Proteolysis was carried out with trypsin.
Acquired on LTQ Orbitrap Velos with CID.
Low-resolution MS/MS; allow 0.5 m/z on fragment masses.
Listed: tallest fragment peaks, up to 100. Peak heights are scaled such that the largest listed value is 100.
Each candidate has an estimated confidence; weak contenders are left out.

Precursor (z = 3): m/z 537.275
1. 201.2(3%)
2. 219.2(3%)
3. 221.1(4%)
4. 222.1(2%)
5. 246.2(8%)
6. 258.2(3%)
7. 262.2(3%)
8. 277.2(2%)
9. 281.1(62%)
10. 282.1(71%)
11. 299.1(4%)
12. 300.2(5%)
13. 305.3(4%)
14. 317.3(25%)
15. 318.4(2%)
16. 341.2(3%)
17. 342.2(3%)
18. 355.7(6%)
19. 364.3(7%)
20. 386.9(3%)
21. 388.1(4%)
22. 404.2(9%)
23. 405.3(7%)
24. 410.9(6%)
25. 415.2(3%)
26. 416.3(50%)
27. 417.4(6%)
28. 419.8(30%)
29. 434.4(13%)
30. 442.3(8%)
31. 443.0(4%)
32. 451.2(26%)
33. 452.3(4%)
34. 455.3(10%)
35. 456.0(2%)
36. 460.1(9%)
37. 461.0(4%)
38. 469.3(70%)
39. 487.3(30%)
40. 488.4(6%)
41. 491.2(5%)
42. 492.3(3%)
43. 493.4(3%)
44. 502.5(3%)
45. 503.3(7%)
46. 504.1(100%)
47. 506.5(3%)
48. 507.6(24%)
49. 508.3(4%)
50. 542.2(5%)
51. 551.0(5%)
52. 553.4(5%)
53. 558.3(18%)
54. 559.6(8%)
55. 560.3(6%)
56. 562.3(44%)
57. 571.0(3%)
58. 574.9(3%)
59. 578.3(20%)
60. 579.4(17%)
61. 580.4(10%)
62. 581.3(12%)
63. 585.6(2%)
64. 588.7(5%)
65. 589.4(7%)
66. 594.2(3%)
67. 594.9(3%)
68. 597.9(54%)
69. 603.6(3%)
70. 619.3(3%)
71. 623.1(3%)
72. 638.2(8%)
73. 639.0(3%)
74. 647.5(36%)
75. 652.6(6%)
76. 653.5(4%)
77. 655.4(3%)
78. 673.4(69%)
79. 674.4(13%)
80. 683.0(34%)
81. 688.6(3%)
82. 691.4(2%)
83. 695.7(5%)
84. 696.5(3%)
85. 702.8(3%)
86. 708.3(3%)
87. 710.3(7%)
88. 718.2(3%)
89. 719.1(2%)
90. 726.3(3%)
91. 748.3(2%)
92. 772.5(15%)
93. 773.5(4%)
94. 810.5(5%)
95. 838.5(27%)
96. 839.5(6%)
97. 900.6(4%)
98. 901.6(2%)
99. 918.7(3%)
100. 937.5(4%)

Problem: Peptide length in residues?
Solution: A total of 12 residues.

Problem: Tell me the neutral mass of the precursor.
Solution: Take the m/z, subtract 1.00728, multiply what remains by 3, and you get 1608.803 Da.

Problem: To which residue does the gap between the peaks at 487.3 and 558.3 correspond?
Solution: Delta = 71.0; match: alanine (A) (residue mass 71.0).

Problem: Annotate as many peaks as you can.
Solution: [(246.2, "y2 +AR"), (317.3, "y3 +A"), (416.3, "y4 +V"), (487.3, "y5 +A"), (558.3, "y6 +A"), (673.4, "y7 +D"), (772.5, "y8 +V"), (900.6, "y9 +Q"), (451.2, "y9(2+)"), (434.4, "b1 +(+304.21)-E"), (581.3, "b2 +M(+15.99)"), (710.3, "b3 +E"), (838.5, "b4 +Q"), (937.5, "b5 +V"), (562.3, "b7(2+) +DA"), (597.9, "b8(2+) +A"), (647.5, "b9(2+) +V"), (683.0, "b10(2+) +A"), (469.3, "y5-H2O"), (417.4, "y4+i"), (488.4, "y5+i"), (674.4, "y7+i"), (773.5, "y8+i"), (839.5, "b4+i"), (901.6, "y9+i")]

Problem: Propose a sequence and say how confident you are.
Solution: (+304.21)-EM(+15.99)EQVDAAVAAR
Confidence: confident, 99%

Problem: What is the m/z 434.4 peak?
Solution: That peak, m/z 434.4, is b1: the first residue (E), charge 1+.

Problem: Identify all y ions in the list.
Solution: y2, y3, y4, y5, y6, y7, y8 and y9.

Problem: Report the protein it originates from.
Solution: Small G protein signaling modulator 2 (Sgsm2, A0A0U1RS33, Rattus norvegicus), residues 636 to 647.